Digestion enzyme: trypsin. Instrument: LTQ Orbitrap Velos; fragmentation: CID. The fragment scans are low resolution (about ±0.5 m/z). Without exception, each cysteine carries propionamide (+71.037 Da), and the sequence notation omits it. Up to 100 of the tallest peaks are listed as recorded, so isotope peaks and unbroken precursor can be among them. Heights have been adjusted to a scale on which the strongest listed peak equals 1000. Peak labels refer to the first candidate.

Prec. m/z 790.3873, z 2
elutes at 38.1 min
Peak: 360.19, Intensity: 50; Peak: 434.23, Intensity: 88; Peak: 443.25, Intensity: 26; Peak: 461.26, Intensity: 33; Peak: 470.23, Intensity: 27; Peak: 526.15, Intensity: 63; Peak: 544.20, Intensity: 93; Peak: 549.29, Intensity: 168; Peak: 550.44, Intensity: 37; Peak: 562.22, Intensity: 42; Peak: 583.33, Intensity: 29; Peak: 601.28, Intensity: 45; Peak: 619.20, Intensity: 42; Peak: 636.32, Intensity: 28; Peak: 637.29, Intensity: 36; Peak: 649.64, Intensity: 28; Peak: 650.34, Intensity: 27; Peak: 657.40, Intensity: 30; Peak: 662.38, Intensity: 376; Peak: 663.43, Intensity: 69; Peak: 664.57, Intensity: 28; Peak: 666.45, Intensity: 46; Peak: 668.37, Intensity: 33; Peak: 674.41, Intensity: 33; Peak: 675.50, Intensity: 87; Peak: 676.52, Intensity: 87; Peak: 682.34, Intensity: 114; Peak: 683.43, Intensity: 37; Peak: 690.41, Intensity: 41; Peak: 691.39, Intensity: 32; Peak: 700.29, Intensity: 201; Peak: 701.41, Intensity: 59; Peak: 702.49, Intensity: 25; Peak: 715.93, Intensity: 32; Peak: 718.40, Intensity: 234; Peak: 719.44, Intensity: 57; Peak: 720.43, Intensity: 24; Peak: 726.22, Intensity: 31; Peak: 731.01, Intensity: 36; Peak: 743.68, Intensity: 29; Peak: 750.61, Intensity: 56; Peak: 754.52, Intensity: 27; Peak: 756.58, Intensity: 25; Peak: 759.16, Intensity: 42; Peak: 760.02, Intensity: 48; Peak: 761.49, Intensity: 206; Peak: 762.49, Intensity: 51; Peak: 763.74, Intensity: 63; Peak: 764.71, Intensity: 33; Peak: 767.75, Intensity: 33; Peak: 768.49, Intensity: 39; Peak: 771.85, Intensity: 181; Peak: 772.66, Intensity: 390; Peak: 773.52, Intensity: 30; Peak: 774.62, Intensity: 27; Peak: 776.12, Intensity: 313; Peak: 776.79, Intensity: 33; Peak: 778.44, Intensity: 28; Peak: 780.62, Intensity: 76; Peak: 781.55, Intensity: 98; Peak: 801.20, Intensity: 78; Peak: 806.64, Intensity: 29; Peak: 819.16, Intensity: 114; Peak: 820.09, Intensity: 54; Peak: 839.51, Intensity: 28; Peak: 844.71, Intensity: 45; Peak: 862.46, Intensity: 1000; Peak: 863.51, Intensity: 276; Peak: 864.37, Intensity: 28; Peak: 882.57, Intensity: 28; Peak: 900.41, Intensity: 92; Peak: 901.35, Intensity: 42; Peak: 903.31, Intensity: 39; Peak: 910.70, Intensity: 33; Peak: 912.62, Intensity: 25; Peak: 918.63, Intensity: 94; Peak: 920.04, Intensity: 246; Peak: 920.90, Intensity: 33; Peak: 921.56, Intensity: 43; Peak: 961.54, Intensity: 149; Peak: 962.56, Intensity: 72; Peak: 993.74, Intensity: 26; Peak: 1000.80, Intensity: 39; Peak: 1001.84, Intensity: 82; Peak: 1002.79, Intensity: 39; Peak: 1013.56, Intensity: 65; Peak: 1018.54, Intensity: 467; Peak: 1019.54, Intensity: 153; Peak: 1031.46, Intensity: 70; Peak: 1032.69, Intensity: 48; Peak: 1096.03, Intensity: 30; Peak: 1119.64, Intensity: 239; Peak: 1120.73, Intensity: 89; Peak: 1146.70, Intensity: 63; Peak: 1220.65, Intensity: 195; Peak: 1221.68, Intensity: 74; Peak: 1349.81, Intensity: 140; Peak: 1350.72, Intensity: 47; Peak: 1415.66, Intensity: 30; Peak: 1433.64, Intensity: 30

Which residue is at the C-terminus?
K, that is, lysine.

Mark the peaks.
[(434.23, "y4"), (549.29, "y5 +D"), (662.38, "y6 +L"), (761.49, "y7 +V"), (862.46, "y8 +T"), (961.54, "y9 +V"), (1018.54, "y10 +G"), (1119.64, "y11 +T"), (1220.65, "y12 +T"), (1349.81, "y13 +E"), (675.50, "y13²⁺"), (360.19, "b3 +TEE"), (461.26, "b4 +T"), (562.22, "b5 +T"), (619.20, "b6 +G"), (718.40, "b7 +V"), (1031.46, "b10 +TVL"), (1146.70, "b11 +D"), (1433.64, "b14 +SAE"), (443.25, "b4-H2O"), (544.20, "b5-H2O"), (601.28, "b6-H2O"), (700.29, "b7-H2O"), (900.41, "b9-H2O"), (1013.56, "b10-H2O"), (1415.66, "b14-H2O"), (690.41, "a7"), (781.55, "p-H2O²⁺"), (550.44, "y5 iso1"), (663.43, "y6 iso1"), (701.41, "b7-H2O iso1"), (719.44, "b7 iso1"), (762.49, "y7 iso1"), (863.51, "y8 iso1"), (901.35, "b9-H2O iso1"), (962.56, "y9 iso1"), (1019.54, "y10 iso1"), (1120.73, "y11 iso1"), (1221.68, "y12 iso1"), (1350.72, "y13 iso1")]

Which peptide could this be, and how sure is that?
TEETTGVTVLDSAEK
Estimated confidence: 99%
Other possibilities: n/a

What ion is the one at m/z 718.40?
Identity of m/z 718.40: b7 - the first 7 residues (TEETTGV), charge 1+.